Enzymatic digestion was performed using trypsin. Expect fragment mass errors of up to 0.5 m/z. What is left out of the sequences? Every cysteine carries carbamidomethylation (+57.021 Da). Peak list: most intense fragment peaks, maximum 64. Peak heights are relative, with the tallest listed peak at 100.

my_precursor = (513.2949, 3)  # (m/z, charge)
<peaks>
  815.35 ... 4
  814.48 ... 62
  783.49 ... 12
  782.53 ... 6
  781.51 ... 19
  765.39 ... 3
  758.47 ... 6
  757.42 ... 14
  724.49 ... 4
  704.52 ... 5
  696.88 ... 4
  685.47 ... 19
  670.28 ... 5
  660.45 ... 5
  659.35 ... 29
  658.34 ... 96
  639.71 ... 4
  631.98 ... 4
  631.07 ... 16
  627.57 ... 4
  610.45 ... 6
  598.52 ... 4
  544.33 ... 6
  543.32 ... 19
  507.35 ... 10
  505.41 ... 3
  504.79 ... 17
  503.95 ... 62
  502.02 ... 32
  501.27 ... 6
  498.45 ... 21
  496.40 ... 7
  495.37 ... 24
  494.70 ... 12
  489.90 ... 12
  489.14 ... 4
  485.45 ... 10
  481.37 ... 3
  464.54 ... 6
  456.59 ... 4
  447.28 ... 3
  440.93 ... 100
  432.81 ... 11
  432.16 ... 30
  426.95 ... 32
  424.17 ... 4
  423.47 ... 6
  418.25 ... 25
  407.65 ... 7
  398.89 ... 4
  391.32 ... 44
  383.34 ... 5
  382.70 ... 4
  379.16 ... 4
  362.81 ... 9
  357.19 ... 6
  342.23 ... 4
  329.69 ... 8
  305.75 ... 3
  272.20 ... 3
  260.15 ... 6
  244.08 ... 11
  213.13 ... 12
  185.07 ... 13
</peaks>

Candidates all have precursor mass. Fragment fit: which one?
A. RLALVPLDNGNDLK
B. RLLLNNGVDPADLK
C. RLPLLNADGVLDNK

The answer is B, RLLLNNGVDPADLK. Looking at matched b and y ions, we get 7 for A, 22 for B and 4 for C.

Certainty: 99%
Fragment ions:
260.15: y2
305.75: b5++
329.69: y6++
357.19: y3-H2O
362.81: b6++
383.34: b3
391.32: b7++
440.93: b8++
498.45: b9++
507.35: parent-H2O+++
543.32: y5
544.33: y5 13C
610.45: b5
631.07: b12-H2O++
658.34: y6
659.35: y6 13C
724.49: b6
757.42: y7
758.47: y7 13C
781.51: b7
782.53: b7 13C
814.48: y8
815.35: y8 13C